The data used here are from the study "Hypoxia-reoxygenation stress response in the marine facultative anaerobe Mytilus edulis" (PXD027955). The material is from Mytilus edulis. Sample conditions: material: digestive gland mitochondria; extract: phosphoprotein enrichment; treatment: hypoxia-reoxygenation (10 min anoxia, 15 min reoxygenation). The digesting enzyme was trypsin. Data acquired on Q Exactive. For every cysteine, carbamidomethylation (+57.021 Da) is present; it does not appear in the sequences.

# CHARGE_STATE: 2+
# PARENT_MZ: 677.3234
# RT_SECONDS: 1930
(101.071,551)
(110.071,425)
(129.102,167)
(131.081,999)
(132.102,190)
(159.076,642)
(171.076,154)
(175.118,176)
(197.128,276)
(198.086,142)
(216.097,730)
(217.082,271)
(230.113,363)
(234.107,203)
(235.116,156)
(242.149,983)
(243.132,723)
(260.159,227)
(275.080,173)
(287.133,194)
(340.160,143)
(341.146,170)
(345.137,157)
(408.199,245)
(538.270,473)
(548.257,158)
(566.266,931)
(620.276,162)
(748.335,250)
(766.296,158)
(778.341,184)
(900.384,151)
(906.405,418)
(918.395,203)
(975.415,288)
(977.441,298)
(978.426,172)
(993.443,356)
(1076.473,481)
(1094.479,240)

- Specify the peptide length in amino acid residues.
  Number of residues: 14.

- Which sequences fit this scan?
  SAGAAAHPDQSTQL, probability 0.99

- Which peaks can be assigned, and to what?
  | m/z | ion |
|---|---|
| 132.102 | y1 |
| 260.159 | y2 |
| 159.076 | b2 |
| 216.097 | b3 |
| 287.133 | b4 |
| 566.266 | b7 |
| 778.341 | b9 |
| 906.405 | b10 |
| 993.443 | b11 |
| 1094.479 | b12 |
| 242.149 | y2-H2O |
| 243.132 | y2-NH3 |
| 198.086 | b3-H2O |
| 340.160 | b5-H2O |
| 548.257 | b7-H2O |
| 975.415 | b11-H2O |
| 1076.473 | b12-H2O |
| 131.081 | a2 |
| 538.270 | a7 |
| 230.113 | int. TQ |
| 235.116 | int. HP |
| 341.146 | int. PDQ |
| 101.071 | imm Q |
| 110.071 | imm H |

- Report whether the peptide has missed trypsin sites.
  Count: 0.